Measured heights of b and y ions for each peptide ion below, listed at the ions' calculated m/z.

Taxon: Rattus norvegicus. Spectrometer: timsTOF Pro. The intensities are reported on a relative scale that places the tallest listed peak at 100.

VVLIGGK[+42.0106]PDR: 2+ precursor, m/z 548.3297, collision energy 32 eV
199.1441 <10> b2
290.1459 <11> y2
312.2282 <26> b3
387.1987 <9> y3
425.3122 <6> b4
482.3337 <13> b5
557.3042 <9> y4
614.3256 <17> y5
671.3471 <100> y6
709.4607 <10> b7
784.4312 <36> y7
897.5153 <49> y8
996.5837 <7> y9

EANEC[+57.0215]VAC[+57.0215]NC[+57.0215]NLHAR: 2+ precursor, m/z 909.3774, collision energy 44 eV
383.2150 <62> y3
444.1725 <100> b4
496.2990 <51> y4
604.2031 <67> b5
610.3420 <24> y5
703.2715 <61> b6
770.3726 <60> y6
774.3087 <70> b7
884.4155 <44> y7
1044.4462 <40> y8
1115.4833 <57> y9
1208.4130 <26> b10
1214.5518 <75> y10
1503.6250 <11> y12
1572.5988 <13> b13

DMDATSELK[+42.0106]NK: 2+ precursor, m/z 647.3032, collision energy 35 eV
247.0747 <36> b2
261.1557 <44> y2
362.1017 <76> b3
431.2613 <68> y3
433.1388 <87> b4
534.1865 <41> b5
544.3453 <26> y4
621.2184 <27> b6
673.3879 <44> y5
760.4199 <100> y6
861.4677 <71> y7
863.3452 <33> b8
932.5048 <63> y8
1033.4507 <30> b9
1047.5317 <80> y9

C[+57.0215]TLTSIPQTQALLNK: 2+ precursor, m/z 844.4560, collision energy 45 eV
262.0856 <100> b2
476.2173 <49> b4
558.3610 <38> y5
563.2494 <33> b5
1012.5786 <10> y9
1125.6626 <20> y10
1212.6947 <40> y11

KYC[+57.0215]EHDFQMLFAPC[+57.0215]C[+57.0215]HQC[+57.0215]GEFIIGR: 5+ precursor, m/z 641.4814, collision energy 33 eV
345.2245 <32> y3
417.1660 <8> b6^2
458.3085 <33> y4
490.7002 <32> b7^2
554.7295 <55> b8^2
605.3770 <48> y5
608.7982 <39> y10^2
620.2497 <48> b9^2
676.7917 <100> b10^2
718.2977 <8> b5
750.3259 <60> b11^2
768.8289 <32> y12^2
785.8445 <38> b12^2
791.4410 <9> y7
817.3552 <75> y13^2
852.8738 <40> y14^2
926.4080 <31> y15^2
1079.5303 <34> y9

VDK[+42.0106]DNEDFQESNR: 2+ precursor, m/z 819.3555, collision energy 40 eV
289.1619 <77> y2
376.1939 <100> y3
385.2082 <48> b3
500.2351 <62> b4
505.2365 <8> y4
614.2780 <35> b5
633.2951 <47> y5
743.3206 <58> b6
780.3635 <48> y6
858.3476 <24> b7
895.3904 <37> y7
1024.4330 <41> y8
1133.4746 <58> b9
1138.4760 <16> y9
1253.5029 <67> y10
1262.5172 <33> b10